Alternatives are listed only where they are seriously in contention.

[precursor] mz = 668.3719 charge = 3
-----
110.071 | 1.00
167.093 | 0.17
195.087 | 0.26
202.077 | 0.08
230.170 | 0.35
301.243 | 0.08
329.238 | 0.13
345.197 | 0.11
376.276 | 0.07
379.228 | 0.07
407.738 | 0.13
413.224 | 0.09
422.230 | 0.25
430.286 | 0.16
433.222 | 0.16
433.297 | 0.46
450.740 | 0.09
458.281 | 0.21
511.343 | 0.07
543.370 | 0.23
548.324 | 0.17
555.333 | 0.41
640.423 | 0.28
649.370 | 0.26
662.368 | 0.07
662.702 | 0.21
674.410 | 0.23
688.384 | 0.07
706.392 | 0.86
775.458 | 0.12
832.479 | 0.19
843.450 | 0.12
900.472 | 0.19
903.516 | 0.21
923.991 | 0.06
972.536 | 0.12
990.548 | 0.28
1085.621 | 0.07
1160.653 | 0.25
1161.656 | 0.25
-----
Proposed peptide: [TMT6plex]-VTLMTGASLGHGTDGK[TMT6plex]
Est. probability: 99%
Alternative assignments: none
Molecular formula: C80[13C]8H149N21[15N]2O27S
Monoisotopic mass: 2002.0923 Da
Matched intensity: 79%
Cleavages seen: 15 of 15
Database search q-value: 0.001
Measured neutral mass: 2002.094 Da
Fragment matches:
-----
110.071 | 1.00 <H immonium>
167.093 | 0.17 <GH-CO internal>
195.087 | 0.26 <GH internal>
202.077 | 0.08 <?>
230.170 | 0.35 <cleaved tag>
301.243 | 0.08 <a1>
329.238 | 0.13 <b1>
345.197 | 0.11 <?>
376.276 | 0.07 <y1>
379.228 | 0.07 <?>
407.738 | 0.13 <?>
413.224 | 0.09 <y6-H2O++>
422.230 | 0.25 <y6++>
430.286 | 0.16 <b2>
433.222 | 0.16 <?>
433.297 | 0.46 <y2>
450.740 | 0.09 <y7++>
458.281 | 0.21 <?>
511.343 | 0.07 <?>
543.370 | 0.23 <b3>
548.324 | 0.17 <y3>
555.333 | 0.41 <?>
640.423 | 0.28 <?>
649.370 | 0.26 <y4>
662.368 | 0.07 <precursor-H2O+++>
662.702 | 0.21 <?>
674.410 | 0.23 <b4>
688.384 | 0.07 <y5-H2O>
706.392 | 0.86 <y5>
775.458 | 0.12 <b5>
832.479 | 0.19 <b6>
843.450 | 0.12 <y6>
900.472 | 0.19 <y7>
903.516 | 0.21 <b7>
923.991 | 0.06 <?>
972.536 | 0.12 <b8-H2O>
990.548 | 0.28 <b8>
1085.621 | 0.07 <b9-H2O>
1160.653 | 0.25 <b10>
1161.656 | 0.25 <b10 isotope>
-----

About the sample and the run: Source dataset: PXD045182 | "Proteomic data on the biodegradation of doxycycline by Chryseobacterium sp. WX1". The biological source of the sample is Chryseobacterium sp. P567. Recorded for this sample: strain: WX1; material: cells; time: 24 h; medium: doxycycline degradation medium. Proteins were subjected to digestion with trypsin. The measurements used Orbitrap Exploris 480 as the mass spectrometer and HCD for fragmentation.